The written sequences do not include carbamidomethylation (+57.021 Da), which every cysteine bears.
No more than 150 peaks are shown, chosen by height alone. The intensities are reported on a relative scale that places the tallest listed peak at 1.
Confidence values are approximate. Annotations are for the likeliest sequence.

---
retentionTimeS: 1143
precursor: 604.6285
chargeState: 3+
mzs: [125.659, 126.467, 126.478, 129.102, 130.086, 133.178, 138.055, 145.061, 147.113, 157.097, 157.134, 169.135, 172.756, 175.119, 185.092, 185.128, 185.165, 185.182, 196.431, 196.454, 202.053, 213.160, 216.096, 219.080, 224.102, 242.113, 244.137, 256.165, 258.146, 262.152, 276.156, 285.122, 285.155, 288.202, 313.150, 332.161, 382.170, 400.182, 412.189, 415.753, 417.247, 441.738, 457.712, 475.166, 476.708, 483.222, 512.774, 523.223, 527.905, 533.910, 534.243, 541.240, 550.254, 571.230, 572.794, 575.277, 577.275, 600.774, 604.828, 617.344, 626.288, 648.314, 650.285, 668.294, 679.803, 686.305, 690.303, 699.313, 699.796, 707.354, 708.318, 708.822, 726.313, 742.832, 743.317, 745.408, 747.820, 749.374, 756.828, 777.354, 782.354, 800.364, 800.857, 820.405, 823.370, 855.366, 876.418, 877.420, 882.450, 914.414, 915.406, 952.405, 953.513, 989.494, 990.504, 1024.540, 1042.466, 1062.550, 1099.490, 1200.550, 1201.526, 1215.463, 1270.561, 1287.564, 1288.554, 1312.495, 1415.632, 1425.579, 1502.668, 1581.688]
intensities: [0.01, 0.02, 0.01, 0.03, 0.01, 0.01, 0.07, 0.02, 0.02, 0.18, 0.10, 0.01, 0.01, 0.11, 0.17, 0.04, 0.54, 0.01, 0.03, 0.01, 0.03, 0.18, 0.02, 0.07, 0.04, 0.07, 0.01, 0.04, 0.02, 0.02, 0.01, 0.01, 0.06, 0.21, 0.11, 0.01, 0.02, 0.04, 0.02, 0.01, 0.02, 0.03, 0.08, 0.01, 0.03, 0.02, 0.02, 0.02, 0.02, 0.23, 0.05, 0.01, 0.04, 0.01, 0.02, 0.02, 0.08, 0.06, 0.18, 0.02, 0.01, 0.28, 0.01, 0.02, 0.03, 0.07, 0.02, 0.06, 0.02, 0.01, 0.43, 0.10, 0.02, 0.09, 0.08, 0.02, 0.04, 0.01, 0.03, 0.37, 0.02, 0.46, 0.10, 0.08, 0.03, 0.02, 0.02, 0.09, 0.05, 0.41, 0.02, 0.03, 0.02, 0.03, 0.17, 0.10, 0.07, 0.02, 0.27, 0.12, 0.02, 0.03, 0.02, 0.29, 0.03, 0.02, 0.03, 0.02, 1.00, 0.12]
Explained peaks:
  175.12 y1
  288.20 y2
  417.25 y3
  577.28 y4
  648.31 y5
  777.35 y6
  914.41 y7
  457.71 y7^2+
  1042.47 y8
  1099.49 y9
  550.25 y9^2+
  1200.55 y10
  600.77 y10^2+
  1287.56 y11
  679.80 y12^2+
  1415.63 y13
  708.32 y13^2+
  1502.67 y14
  800.36 y15^2+
  533.91 y15^3+
  213.16 b2
  541.24 y9-H2O^2+
  1270.56 y11-NH3
  699.31 y13-H2O^2+
  699.80 y13-NH3^2+
  742.83 y14-H2O^2+
  743.32 y14-NH3^2+
  1581.69 y15-H2O
  185.17 a2
  145.06 int SG
  157.10 int PS-CO
  185.09 int PS
  216.10 int SGA
  224.10 int PSG-H2O
  242.11 int PSG
  313.15 int PSGA
  400.18 int PSGAS
  534.24 y15^3+ isotope
  708.82 y13^2+ isotope
Likeliest peptide: IVPSGASTGQHEACELR (99%)
Modifications: only the fixed ones; Mass error: +0.3 ppm; Intensity explained: 74%; Bond coverage: 15 of 16; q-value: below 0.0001; Source protein: Enolase (SMACR_00379, A0A8S8ZQ61); Species: Sordaria macrospora; Measured neutral mass: 1810.864 Da

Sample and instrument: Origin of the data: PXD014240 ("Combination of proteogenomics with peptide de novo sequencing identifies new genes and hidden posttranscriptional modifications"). Derived from Sordaria macrospora. The proteins underwent trypsin digestion.